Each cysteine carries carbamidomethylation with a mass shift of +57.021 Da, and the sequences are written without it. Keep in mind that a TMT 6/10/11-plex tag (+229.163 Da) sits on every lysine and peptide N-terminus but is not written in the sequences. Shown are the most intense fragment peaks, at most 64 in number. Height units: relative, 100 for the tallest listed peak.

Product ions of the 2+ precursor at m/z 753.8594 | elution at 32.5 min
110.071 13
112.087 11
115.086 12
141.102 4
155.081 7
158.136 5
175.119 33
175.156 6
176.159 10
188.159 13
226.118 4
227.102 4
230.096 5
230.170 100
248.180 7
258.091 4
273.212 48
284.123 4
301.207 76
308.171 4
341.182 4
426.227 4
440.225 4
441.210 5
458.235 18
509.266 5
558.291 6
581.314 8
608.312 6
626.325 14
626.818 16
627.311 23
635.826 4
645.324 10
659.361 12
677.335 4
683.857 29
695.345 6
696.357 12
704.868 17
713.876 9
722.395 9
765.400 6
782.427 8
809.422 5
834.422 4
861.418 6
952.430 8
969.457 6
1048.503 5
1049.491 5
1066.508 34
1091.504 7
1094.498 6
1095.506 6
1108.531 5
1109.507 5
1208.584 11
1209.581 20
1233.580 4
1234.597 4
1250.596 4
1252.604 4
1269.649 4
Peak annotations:
y1 +R: 175.12
y4 +GPE: 458.24
y7 +PAR: 782.43
b1 +A: 301.21
b3 +PC: 558.29
y4-H2O: 440.23
y4-NH3: 441.21
y7-NH3: 765.40
y8-H3PO4²⁺: 426.23
y10-H3PO4: 1108.53
b4-H3PO4: 627.31
a1: 273.21
precursor-H3PO4²⁺: 704.87
internal GPE: 284.12
internal PARGPE: 608.31
imm(R-NH3): 112.09
whole tag: 230.17
Possible peptides:
1. APCS(ph)PARGPER (0.99)
Modified residues: phosphorylation on S4
Molecular formula: C56[13C]4H101N19[15N]O21PS
Theoretical neutral mass: 1505.7013 Da
Share of listed intensity explained: 49%
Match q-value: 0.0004
Protein's organism: Homo sapiens
Observed mass: 1505.704 Da

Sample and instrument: Sample origin: Homo sapiens. Recorded for this sample: strain: KKU-100; material: biliary tract cancer cells; extract: IMAC phosphopeptide enrichment. The proteins had been digested by trypsin. MS instrument: Q Exactive.